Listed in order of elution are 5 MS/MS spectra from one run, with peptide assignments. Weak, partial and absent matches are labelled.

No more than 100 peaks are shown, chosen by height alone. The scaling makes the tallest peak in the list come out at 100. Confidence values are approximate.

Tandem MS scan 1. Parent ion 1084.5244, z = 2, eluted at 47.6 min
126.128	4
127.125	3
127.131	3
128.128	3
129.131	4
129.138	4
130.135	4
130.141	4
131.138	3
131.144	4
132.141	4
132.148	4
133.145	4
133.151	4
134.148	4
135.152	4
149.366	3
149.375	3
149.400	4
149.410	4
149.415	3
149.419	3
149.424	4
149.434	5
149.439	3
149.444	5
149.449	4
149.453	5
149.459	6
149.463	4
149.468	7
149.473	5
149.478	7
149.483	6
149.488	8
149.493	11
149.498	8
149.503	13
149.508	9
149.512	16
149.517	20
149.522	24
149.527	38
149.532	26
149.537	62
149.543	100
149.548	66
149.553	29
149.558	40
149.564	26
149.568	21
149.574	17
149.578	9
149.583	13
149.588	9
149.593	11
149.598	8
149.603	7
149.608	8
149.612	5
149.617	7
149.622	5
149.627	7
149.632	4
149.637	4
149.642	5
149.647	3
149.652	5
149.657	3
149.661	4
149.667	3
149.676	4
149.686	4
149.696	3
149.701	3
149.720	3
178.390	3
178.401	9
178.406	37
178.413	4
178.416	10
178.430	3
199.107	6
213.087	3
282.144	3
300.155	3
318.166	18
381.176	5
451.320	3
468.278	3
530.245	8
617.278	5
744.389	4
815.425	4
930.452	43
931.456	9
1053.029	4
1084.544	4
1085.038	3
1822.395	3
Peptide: (+304.21)-YFEADPPGQ(+0.98)VAASPDPTT
Match confidence: 75%
Peaks accounted for: 930.452 = b_5, 318.166 = y_3, 931.456 = b_5 iso1, 530.245 = y_5, 617.278 = y_6, 133.145 = reporter, 132.148 = reporter, 815.425 = b_4, 129.138 = reporter, 130.141 = reporter, 131.144 = reporter, 126.128 = reporter, 133.151 = reporter, 135.152 = reporter, 744.389 = b_3, 134.148 = reporter, 130.135 = reporter, 129.131 = reporter, 132.141 = reporter, 127.131 = reporter, 468.278 = b_1, 128.128 = reporter, 131.138 = reporter, 127.125 = reporter, 300.155 = y_3-H2O

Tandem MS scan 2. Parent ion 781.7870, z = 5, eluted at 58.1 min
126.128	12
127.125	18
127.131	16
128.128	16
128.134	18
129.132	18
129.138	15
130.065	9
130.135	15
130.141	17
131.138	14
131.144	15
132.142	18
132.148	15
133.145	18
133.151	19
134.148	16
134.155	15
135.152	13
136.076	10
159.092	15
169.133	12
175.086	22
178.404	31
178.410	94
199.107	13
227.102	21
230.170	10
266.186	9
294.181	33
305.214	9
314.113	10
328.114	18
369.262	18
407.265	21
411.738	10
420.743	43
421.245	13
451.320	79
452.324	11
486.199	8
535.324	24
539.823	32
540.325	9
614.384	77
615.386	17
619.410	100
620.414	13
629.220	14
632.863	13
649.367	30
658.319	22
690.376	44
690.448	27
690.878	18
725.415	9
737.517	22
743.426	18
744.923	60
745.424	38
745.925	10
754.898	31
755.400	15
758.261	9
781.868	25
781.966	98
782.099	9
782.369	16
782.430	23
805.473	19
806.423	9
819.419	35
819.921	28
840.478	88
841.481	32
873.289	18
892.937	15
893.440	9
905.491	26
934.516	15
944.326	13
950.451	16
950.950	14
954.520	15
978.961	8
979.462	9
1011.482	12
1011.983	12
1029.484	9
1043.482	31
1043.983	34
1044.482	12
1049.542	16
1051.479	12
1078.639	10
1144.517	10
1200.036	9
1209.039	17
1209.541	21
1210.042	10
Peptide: (+304.21)-K(+304.21)PEDWDEEM(+31.99)DGEWEPPVIQNPEYK(+304.21)
Match confidence: 60%
Alternatives: (+304.21)-K(+304.21)PEDWDEEMDGEW(+31.99)EPPVIQNPEYK(+304.21), 25%
The site of the modification is ambiguous.
Peaks accounted for, taking the likeliest candidate: 840.478 = y_4, 451.320 = y_1, 614.384 = y_2, 744.923 = y_10++, 690.376 = b_6++, 420.743 = y_4++, 745.424 = y_10++ iso1, 819.419 = b_8++, 294.181 = internal PPV, 539.823 = b_4++, 841.481 = y_4 iso1, 754.898 = b_7++, 649.367 = internal PPVIQN, 819.921 = b_8++ iso1, 535.324 = internal PPVIQ, 737.517 = b_1, 227.102 = internal PE, 1209.541 = b_14++ iso1, 407.265 = internal PPVI, 133.151 = reporter, 129.132 = reporter, 128.134 = reporter, 132.142 = reporter, 133.145 = reporter, 127.125 = reporter, 743.426 = y_3, 690.878 = b_6++ iso1, 369.262 = b_1++, 1209.039 = b_14++, 615.386 = y_2 iso1, 130.141 = reporter, 127.131 = reporter, 128.128 = reporter, 134.148 = reporter, 129.138 = reporter, 132.148 = reporter, 131.144 = reporter, 130.135 = reporter, 159.092 = W immonium, 755.400 = b_7++ iso1, 954.520 = y_5, 134.155 = reporter, 131.138 = reporter, 135.152 = reporter, 632.863 = b_5++, 199.107 = internal PE-CO, 421.245 = y_4++ iso1, 1051.479 = b_12++, 126.128 = reporter, 452.324 = y_1 iso1, 745.925 = y_10++ iso2, 1144.517 = b_13++, 1078.639 = b_4, 1210.042 = b_14++ iso2, 411.738 = y_4-H2O++, 136.076 = Y immonium, 1200.036 = b_14-H2O++, 305.214 = tag ion, 540.325 = b_4++ iso1, 725.415 = y_3-H2O

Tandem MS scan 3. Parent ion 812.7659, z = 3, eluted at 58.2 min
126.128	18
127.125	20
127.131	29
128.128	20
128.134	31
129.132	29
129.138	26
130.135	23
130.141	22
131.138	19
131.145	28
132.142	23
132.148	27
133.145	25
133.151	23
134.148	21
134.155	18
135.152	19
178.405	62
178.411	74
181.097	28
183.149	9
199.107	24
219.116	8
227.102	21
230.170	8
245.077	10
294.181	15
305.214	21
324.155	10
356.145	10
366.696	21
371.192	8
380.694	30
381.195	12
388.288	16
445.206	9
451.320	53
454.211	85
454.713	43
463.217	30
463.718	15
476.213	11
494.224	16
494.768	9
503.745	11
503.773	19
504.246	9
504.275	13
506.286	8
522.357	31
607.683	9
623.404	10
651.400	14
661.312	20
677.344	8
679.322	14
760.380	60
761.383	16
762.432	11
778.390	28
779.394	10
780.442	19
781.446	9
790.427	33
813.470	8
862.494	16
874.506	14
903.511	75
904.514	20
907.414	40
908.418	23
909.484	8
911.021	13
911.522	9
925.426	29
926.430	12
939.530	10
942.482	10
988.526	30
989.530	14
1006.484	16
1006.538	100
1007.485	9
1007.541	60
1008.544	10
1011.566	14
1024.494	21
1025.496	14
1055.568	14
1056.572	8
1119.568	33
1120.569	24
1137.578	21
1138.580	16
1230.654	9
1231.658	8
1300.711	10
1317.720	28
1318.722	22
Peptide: no reliable match

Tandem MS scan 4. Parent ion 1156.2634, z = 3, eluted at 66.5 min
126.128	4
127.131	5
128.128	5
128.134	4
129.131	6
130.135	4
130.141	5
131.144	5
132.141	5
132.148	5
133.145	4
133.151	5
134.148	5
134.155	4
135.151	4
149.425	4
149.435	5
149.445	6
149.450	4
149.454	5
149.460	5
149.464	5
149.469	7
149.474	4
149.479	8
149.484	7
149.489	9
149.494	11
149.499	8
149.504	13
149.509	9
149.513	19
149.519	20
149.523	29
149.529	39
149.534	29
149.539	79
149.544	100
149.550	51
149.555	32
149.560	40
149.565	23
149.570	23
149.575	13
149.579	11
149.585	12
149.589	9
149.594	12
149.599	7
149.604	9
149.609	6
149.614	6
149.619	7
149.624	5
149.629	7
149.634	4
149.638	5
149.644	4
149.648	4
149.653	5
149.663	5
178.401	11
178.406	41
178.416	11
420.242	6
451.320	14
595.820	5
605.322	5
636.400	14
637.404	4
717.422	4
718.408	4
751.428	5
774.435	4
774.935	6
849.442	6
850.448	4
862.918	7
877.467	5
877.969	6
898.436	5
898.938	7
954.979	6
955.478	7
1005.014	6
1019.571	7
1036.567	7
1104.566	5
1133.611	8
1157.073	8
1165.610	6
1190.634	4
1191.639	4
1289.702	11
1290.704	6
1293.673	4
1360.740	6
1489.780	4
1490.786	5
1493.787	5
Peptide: (+304.21)-N(+0.98)GQLSTINGVAEQDELSLQEGDLNGQK(+304.21)
Match confidence: 90%
Bond coverage: 11 of 26; Order not shown by the fragments: G2-Q3, S5-I7, Q13-N24, G25-Q26
Peaks accounted for: 636.400 = y_3, 451.320 = y_1, 1289.702 = b_10, 1133.611 = b_8, 1019.571 = b_7, 1290.704 = b_10 iso1, 420.242 = b_1, 1360.740 = b_11, 129.131 = reporter, 132.148 = reporter, 133.151 = reporter, 134.148 = reporter, 131.144 = reporter, 132.141 = reporter, 605.322 = b_3, 130.141 = reporter, 1490.786 = b_12 iso1, 127.131 = reporter, 128.128 = reporter, 134.155 = reporter, 133.145 = reporter, 1191.639 = b_9 iso1, 130.135 = reporter, 128.134 = reporter, 637.404 = y_3 iso1, 1489.780 = b_12, 1190.634 = b_9, 718.408 = b_4, 126.128 = reporter, 135.151 = reporter

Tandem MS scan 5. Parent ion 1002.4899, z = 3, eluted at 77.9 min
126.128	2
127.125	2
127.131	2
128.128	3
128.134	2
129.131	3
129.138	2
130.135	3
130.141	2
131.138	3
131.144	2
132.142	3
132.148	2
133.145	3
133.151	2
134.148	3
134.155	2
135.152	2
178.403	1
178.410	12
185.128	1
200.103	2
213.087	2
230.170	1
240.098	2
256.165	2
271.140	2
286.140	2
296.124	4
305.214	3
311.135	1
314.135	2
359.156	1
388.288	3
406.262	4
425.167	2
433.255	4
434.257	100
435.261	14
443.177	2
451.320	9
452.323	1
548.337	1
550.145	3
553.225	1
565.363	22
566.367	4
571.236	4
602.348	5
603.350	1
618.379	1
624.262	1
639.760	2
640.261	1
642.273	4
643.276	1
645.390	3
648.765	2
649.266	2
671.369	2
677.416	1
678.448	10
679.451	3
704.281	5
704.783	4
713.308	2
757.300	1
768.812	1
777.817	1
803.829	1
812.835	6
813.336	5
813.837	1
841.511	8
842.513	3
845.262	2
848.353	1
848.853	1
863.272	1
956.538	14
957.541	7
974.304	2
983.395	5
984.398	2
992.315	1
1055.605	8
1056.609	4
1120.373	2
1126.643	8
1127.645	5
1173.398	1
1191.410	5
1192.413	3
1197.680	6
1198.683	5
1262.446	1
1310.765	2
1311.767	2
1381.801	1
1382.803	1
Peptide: (+304.21)-EPAC(+47.98)DDPDTEQAALAAVDYINK(+304.21)
Match confidence: 90%
Bond coverage: 13 of 21; Order not shown by the fragments: P2-A3, C4-D6, P7-A12
Peaks accounted for: 434.257 = b_1, 565.363 = y_2, 956.538 = y_5, 435.261 = b_1 iso1, 678.448 = y_3, 451.320 = y_1, 841.511 = y_4, 1126.643 = y_7, 1055.605 = y_6, 957.541 = y_5 iso1, 1197.680 = y_8, 602.348 = b_3, 983.395 = b_6, 1127.645 = y_7 iso1, 1198.683 = y_8 iso1, 296.124 = internal PDT-H2O, 571.236 = internal PDTEQ, 1056.609 = y_6 iso1, 566.367 = y_2 iso1, 642.273 = internal PDTEQA, 406.262 = a_1, 305.214 = tag ion, 842.513 = y_4 iso1, 129.131 = reporter, 550.145 = internal PAC(+47.98)DD, 133.145 = reporter, 131.138 = reporter, 130.135 = reporter, 128.128 = reporter, 134.148 = reporter, 679.451 = y_3 iso1, 132.142 = reporter, 134.155 = reporter, 133.151 = reporter, 213.087 = internal DP, 132.148 = reporter, 128.134 = reporter, 135.152 = reporter, 127.125 = reporter, 1310.765 = y_9, 256.165 = internal AAL, 271.140 = internal QAA, 131.144 = reporter, 129.138 = reporter, 130.141 = reporter, 126.128 = reporter, 314.135 = internal PDT, 984.398 = b_6 iso1, 200.103 = internal QA, 443.177 = internal PDTE, 286.140 = internal AVD, 1311.767 = y_9 iso1, 127.131 = reporter, 603.350 = b_3 iso1, 548.337 = y_2-NH3, 359.156 = internal TEQ, 1382.803 = y_10 iso1, 185.128 = internal AL, 643.276 = internal PDTEQA iso1, 452.323 = y_1 iso1, 1381.801 = y_10

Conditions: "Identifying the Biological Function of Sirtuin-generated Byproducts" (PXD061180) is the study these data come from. Species sampled: Homo sapiens. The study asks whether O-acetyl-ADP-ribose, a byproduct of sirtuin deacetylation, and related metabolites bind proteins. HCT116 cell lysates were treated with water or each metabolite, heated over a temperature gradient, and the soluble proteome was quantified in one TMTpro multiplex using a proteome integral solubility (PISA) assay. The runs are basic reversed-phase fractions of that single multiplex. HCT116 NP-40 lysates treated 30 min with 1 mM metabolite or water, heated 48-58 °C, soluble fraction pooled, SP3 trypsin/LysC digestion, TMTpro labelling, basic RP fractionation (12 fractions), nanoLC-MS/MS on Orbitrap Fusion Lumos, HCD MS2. The sample: strain: HCT116; material: cell lysate; extract: soluble fraction after 48-58 °C heat gradient; multiplexed treatments: water control, O-acetyl-ADP-ribose, ADP-ribose, nicotinamide, NAD, AMP (1 mM each). Protease: trypsin. Peptides were fragmented with HCD and the spectra were recorded on Orbitrap Fusion Lumos.